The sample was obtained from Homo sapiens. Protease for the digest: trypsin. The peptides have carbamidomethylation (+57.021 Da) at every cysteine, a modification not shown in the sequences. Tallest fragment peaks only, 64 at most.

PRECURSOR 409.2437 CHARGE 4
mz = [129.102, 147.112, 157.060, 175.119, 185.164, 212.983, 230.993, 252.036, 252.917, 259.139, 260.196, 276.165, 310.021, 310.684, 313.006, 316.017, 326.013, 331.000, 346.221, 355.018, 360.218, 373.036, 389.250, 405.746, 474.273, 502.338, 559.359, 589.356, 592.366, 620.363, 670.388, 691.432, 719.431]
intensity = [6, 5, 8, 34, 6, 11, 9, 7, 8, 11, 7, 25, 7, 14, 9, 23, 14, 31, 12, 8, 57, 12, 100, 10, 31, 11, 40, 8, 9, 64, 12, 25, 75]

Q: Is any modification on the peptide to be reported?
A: No, nothing to report.

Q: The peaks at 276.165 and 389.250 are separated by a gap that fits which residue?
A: A residue mass of 113.084, that of leucine or isoleucine (L/I), matches the observed gap of 113.085.

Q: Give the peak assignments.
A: y1 175.119 | y2 276.165 | y3 389.250 | y4 502.338 | y5 559.359 | b6 620.363 | b6^2 310.684 | b7 719.431 | b7^2 360.218 | b9^2 474.273 | y2-NH3 259.139 | y6-NH3 670.388 | a6 592.366 | a7 691.432

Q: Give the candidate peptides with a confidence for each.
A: {"HRVVGAVIDQGLITR": 0.99}

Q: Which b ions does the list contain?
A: b6, b7 and b9.

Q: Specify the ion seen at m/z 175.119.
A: The peak at m/z 175.119 is y1: the last residue (R), charge 1+.